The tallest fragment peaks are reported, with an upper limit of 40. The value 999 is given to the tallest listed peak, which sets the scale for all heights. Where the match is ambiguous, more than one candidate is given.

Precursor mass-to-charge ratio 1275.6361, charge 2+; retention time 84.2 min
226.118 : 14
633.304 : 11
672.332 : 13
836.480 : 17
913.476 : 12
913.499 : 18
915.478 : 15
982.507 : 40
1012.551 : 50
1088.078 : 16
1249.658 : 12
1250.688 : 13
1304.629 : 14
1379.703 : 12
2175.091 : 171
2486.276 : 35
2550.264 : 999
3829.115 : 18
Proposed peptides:
1. FEVPQAQIVC(+57.02)EPGIM(+15.99)PTTFITR [good, 90%]
Error: -3.2 ppm
Explained intensity: 88%
Neutral mass: 2549.258 Da
Order taken from the database: F1-V3, P4-A6, Q7-I8, C10-E11, P12-I14, M15-R22
Ion assignments:
672.332 b6
913.476 b8
982.507 y8
1012.551 b9
1249.658 y11
2175.091 y19
2550.264 precursor

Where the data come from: Protease: trypsin. The mass spectrometer was timsTOF Pro.